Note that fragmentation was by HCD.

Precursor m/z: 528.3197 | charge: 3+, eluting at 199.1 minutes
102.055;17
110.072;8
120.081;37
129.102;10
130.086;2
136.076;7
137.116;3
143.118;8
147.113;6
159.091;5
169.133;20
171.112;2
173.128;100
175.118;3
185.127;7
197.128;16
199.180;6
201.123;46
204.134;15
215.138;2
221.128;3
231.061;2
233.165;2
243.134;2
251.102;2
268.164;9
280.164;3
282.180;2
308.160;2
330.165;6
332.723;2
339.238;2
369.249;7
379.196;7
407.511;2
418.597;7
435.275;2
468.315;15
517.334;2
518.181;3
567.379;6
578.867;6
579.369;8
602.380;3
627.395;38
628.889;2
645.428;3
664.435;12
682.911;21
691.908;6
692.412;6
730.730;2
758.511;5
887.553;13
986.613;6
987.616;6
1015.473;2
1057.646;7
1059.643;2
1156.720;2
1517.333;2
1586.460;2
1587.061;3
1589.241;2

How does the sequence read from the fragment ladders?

The uncharged mass of the precursor at m/z 528.3197 (3+) is 1581.937 Da.

Beginning at water plus a proton (19.018), read the y ions from the C-terminus:
y1 147.113: +128.095 = K
y2 204.134: +57.021 = G
y 517.334: +313.200 = a gap that this step does not resolve
y 645.428: +128.094 = K
y 758.511: +113.083 = L/I
y 887.553: +129.042 = E
y 986.613: +99.060 = V
y 1057.646: +71.033 = A
y 1156.720: +99.074 = V
Spacing between the final y ion and MH+: 426.22 = a gap that this step does not resolve

b ladder as read from the N-terminus, with a proton (1.007) as the base:
b2 201.123: +200.116 = possibly L/I + S, or T + V (order not shown)
b3 330.165: +129.042 = E

Across the two ladders, b 330.165 to the complement of y 1156.720: 97.07 = P

Combined: {200.116}EPVAVELK{313.200}GK. These steps give only the mass of each gap. Each L may be isoleucine.

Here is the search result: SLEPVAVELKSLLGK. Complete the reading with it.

200.116: SL, 200.116 by calculation
313.200: SLL, 313.200 by calculation
The whole peptide comes to 1581.934 Da, against 1581.937 measured.

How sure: 0.99
Identified fragments:
102.055 → immonium E
129.102 → y1-H2O
130.086 → y1-NH3
143.118 → internal VA-CO
147.113 → y1
169.133 → internal PV-CO
171.112 → internal VA
173.128 → a2
197.128 → internal PV
201.123 → b2
204.134 → y2
215.138 → internal LE-CO
243.134 → internal LE
268.164 → internal PVA
330.165 → b3
418.597 → y12^3+
435.275 → y8-H2O^2+
517.334 → y5
578.867 → y11^2+
579.369 → y11^2+ 13C
627.395 → y12^2+
645.428 → y6
682.911 → y13-H2O^2+
691.908 → y13^2+
692.412 → y13^2+ 13C
758.511 → y7
887.553 → y8
986.613 → y9
987.616 → y9 13C
1057.646 → y10
1156.720 → y11